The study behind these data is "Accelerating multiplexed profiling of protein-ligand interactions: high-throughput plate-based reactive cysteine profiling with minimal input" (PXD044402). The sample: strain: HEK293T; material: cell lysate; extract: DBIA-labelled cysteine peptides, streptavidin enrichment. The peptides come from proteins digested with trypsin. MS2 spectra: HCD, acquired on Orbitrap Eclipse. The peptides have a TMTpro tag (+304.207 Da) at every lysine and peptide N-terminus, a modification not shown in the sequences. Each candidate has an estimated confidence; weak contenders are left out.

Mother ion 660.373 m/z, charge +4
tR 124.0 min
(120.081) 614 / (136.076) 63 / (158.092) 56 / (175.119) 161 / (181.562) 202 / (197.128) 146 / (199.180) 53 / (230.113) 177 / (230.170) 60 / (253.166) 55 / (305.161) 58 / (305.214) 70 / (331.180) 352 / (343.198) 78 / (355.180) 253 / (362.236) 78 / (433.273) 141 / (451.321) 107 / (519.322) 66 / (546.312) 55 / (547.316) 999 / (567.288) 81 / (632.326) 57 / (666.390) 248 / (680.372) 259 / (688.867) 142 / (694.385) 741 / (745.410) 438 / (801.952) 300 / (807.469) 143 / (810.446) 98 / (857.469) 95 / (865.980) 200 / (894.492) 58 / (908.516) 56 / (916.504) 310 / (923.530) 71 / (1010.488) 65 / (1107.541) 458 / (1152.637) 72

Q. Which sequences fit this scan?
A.
  GANFLTQILLRPGASDLTGSFR 99%

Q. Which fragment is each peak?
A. 120.081 [immonium F]; 158.092 [y1-NH3+]; 175.119 [y1+]; 230.113 [int(TQ)]; 305.161 [y2-NH3+]; 305.214 [cleaved tag]; 343.198 [int(LTQ)]; 362.236 [b1+]; 433.273 [b2+]; 519.322 [a3+]; 547.316 [b3+]; 567.288 [y5+]; 632.326 [y12++]; 666.390 [a4+]; 680.372 [y6+]; 688.867 [y13++]; 694.385 [b4+]; 745.410 [y14++]; 801.952 [y15++]; 807.469 [b5+]; 857.469 [y16-NH3++]; 865.980 [y16++]; 908.516 [b6+]; 916.504 [y17++]; 1010.488 [y10+]; 1107.541 [y11+]

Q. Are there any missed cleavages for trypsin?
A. None.

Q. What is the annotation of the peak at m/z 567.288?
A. The signal at m/z 567.288 is annotated y5+: the last 5 residues (TGSFR), charge 1+.

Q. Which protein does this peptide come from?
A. Dolichol-phosphate mannosyltransferase subunit 1 (DPM1, O60762), residues 167 to 188.

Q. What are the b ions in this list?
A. b1, b2, b3, b4, b5 and b6.